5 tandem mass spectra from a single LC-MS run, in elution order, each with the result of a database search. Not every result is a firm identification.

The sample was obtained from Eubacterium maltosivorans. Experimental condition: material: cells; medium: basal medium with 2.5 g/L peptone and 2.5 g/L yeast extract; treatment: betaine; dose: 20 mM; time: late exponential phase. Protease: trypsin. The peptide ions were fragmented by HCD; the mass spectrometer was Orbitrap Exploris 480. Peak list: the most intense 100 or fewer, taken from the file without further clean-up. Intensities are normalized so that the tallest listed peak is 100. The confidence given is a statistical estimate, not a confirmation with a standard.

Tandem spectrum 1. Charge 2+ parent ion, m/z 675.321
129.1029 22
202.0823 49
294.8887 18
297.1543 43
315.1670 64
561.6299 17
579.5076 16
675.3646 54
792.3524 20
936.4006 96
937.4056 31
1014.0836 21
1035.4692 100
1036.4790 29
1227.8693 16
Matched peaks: 792.35 (y7) | 936.40 (y9 +GS) | 1035.47 (y10 +V) | 202.08 (b2 +NS) | 315.17 (b3 +I) | 129.10 (y1-H2O) | 297.15 (b3-H2O) | 937.41 (y9 iso1) | 1036.48 (y10 iso1)
Interpretation: NSIVGSGC[Propionamide]EVEGK [35%]; alternatively something unlisted [65%]

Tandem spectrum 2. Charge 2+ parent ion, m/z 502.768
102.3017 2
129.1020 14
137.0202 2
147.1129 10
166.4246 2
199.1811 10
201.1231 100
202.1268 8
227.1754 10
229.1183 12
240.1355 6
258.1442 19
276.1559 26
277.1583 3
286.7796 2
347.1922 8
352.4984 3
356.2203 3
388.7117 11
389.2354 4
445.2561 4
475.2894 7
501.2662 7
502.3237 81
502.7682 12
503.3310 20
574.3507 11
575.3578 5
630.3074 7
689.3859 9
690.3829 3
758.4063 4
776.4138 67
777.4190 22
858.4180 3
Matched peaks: 147.11 (y1 +K) | 276.16 (y2 +E) | 347.19 (y3 +A) | 475.29 (y4 +K) | 574.35 (y5 +V) | 689.39 (y6 +D) | 776.41 (y7 +S) | 388.71 (y7++) | 445.26 (y8++ +I) | 229.12 (b2 +DI) | 858.42 (b8) | 129.10 (y1-H2O) | 258.14 (y2-H2O) | 758.41 (y7-H2O) | 201.12 (a2) | 502.77 (parent++) | 202.13 (a2 iso1) | 277.16 (y2 iso1) | 575.36 (y5 iso1) | 690.38 (y6 iso1) | 777.42 (y7 iso1)
Interpretation: DISDVKAEK [99%]
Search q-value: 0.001

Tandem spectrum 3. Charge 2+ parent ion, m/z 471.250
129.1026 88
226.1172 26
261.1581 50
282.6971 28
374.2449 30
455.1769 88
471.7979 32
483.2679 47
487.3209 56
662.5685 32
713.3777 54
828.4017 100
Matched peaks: 261.16 (y2 +NK) | 374.24 (y3 +L) | 487.32 (y4 +L) | 713.38 (y6 +E[Dehydrated]D) | 828.40 (y7 +D) | 455.18 (b4) | 129.10 (y1-H2O)
Interpretation: IDE[Dehydrated]DLLNK [55%]; alternatively IDED[Dehydrated]LLNK [30%]; alternatively something unlisted [15%]
The peaks do not settle the modification site.

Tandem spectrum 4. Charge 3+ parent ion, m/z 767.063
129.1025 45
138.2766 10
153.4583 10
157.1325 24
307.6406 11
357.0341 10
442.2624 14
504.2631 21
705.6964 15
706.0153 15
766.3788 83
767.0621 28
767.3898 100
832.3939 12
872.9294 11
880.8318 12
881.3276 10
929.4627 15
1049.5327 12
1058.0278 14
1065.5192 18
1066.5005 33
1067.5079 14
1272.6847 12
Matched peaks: 832.39 (y8) | 1066.50 (y10 +PH) | 872.93 (y16++) | 929.46 (y17++ +L) | 1058.03 (y19++ +KE) | 442.26 (b4) | 504.26 (b9++) | 129.10 (y1-H2O) | 1049.53 (y19-NH3++) | 157.13 (a2) | 767.06 (parent+++) | 1067.51 (y10 iso1)
Interpretation: AIKELDEAHILPHGGDQVNN[Deamidated]K [50%]; alternatively AIKELDEAHILPHGGDQ[Deamidated]VNNK [20%]; alternatively AIKELDEAHILPHGGDQVN[Deamidated]NK [20%]
The peaks do not settle the modification site.

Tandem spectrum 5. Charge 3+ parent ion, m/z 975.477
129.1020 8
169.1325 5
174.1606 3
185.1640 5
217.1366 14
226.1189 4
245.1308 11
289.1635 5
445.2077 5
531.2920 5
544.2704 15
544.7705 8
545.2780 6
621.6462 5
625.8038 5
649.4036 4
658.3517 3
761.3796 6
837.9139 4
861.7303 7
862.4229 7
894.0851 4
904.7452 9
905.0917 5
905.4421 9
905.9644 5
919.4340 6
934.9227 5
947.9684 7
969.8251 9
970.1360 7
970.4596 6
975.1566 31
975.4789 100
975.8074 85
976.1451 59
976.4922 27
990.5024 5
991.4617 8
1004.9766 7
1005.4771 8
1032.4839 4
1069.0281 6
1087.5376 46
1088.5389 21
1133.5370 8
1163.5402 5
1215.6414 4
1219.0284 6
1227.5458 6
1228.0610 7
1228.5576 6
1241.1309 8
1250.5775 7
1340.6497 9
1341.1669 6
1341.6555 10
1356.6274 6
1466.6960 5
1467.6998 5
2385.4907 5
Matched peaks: 289.16 (y2 +NR) | 531.29 (y4 +LE) | 761.38 (y6 +TE) | 862.42 (y7 +T) | 990.50 (y8 +Q) | 1087.54 (y9 +P) | 544.27 (y9++) | 1250.58 (y10 +Y) | 625.80 (y10++) | 1466.70 (y12 +SE) | 1004.98 (y17++) | 1069.03 (y18++ +K) | 1133.54 (y19++ +E) | 1340.65 (y23++) | 245.13 (b2 +IM) | 445.21 (b4 +AE) | 1215.64 (b11) | 837.91 (b15++) | 919.43 (b16++ +Y) | 217.14 (a2) | 975.48 (parent+++) | 226.12 (internal-PQ) | 544.77 (y9++ iso1) | 975.81 (parent+++ iso1) | 976.15 (parent+++ iso2) | 1005.48 (y17++ iso1) | 1088.54 (y9 iso1) | 1467.70 (y12 iso1)
Interpretation: IMAETLEKN[Deamidated]AIDKSEYPQTTELENR [90%]
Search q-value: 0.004